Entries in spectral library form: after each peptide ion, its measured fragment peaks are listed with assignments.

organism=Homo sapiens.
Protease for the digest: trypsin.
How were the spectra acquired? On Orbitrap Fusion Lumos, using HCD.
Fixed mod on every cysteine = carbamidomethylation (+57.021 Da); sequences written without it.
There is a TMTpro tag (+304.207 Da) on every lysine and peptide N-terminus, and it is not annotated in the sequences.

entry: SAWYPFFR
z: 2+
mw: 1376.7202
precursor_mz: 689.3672
mz: [120.081,136.076,149.490,149.496,149.500,149.506,149.510,149.515,149.520,149.525,149.531,149.535,149.541,149.546,149.552,149.556,149.562,149.567,149.572,149.577,149.581,149.587,149.591,149.596,158.093,175.119,178.409,217.134,230.170,245.129,305.161,322.188,392.197,392.247,463.284,549.282,566.309,621.369,649.363,712.345,729.372,784.432,812.426,915.450,986.487,1056.547,1073.519,1145.553,1148.563,1199.567,1203.584,1204.587,1205.585,1215.593,1216.590,1217.590,1220.601,1221.604,1222.608,1245.587,1246.589,1247.592,1249.600,1250.602]
h: [0.06,0.07,0.05,0.04,0.05,0.05,0.05,0.09,0.09,0.15,0.14,0.18,0.41,0.38,0.15,0.16,0.14,0.09,0.09,0.04,0.06,0.04,0.04,0.04,0.04,0.24,0.22,0.07,0.07,0.08,0.11,0.04,0.04,0.08,0.12,0.25,0.20,0.07,0.29,0.08,0.09,0.09,0.35,0.08,0.10,0.06,0.07,0.05,0.11,0.09,0.06,0.07,0.11,0.14,0.65,0.93,0.49,0.57,1.00,0.05,0.05,0.06,0.05,0.06]
annotation: ["imm. F","imm. Y",null,null,null,null,null,null,null,null,null,null,null,null,null,null,null,null,null,null,null,null,null,null,"y(1)-NH3","y(1)",null,null,null,null,"y(2)-NH3","y(2)","PFF internal","b(1)","b(2)","y(4)-NH3","y(4)","a(3)","b(3)","y(5)-NH3","y(5)","a(4)","b(4)","y(6)","y(7)","b(6)",null,null,null,null,null,null,null,null,null,null,null,null,null,null,null,null,null,null]
ID confidence: very strong, 99%